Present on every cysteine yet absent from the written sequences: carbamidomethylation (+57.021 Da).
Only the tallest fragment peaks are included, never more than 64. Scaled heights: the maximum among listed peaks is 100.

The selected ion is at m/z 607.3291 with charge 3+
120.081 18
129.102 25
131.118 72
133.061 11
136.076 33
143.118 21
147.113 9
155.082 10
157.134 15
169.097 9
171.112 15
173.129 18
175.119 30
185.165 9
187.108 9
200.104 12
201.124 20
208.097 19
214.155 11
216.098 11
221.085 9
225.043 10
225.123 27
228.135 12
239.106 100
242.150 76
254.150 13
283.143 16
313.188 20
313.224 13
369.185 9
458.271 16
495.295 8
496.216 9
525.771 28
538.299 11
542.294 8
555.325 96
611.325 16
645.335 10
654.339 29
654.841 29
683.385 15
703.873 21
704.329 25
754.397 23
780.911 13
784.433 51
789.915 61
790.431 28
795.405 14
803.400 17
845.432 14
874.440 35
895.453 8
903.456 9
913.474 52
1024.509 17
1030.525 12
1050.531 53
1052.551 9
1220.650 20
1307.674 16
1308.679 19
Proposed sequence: LQATVSGLHETQPPSVR, probability 0.99
Calculated mass: 1818.9588 Da | Mass error: +3.7 ppm | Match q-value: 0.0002 | Neutral mass: 1818.965 Da
Matched peaks: [(555.325, "y(5)"), (242.150, "b(2)"), (789.915, "y(15)++"), (1050.531, "y(9)"), (913.474, "y(8)"), (784.433, "y(7)"), (175.119, "y(1)"), (654.841, "y(12)++ 13C"), (654.339, "y(12)++"), (525.771, "y(9)++"), (225.123, "b(2)-NH3"), (754.397, "y(14)++"), (143.118, "int(GL-CO)"), (703.873, "y(13)++"), (1220.650, "y(11)"), (201.124, "int(TV)"), (313.188, "b(3)"), (1308.679, "y(12) 13C"), (173.129, "int(TV-CO)"), (458.271, "y(4)"), (1307.674, "y(12)"), (683.385, "y(6)"), (171.112, "int(GL)"), (845.432, "y(16)-NH3++"), (780.911, "y(15)-H2O++"), (200.104, "int(QA)"), (214.155, "a(2)"), (538.299, "y(5)-NH3"), (645.335, "y(12)-H2O++"), (169.097, "int(VS-H2O)"), (496.216, "int(HETQ)"), (187.108, "int(VS)"), (495.295, "b(5)-H2O")]

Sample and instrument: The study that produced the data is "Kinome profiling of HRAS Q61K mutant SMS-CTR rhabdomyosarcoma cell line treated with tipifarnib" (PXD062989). Sample source (organism): Homo sapiens. Study of adaptive kinome responses to the farnesyltransferase inhibitor tipifarnib in an HRAS Q61K mutant fusion-negative rhabdomyosarcoma cell line. Cells were exposed to 100 nM tipifarnib for 24 or 48 hours, and active kinases were captured by multiplexed kinase inhibitor beads for LC-MS profiling. Cleavage enzyme: trypsin. Instrument used: Q Exactive HF. Fragmentation used: HCD.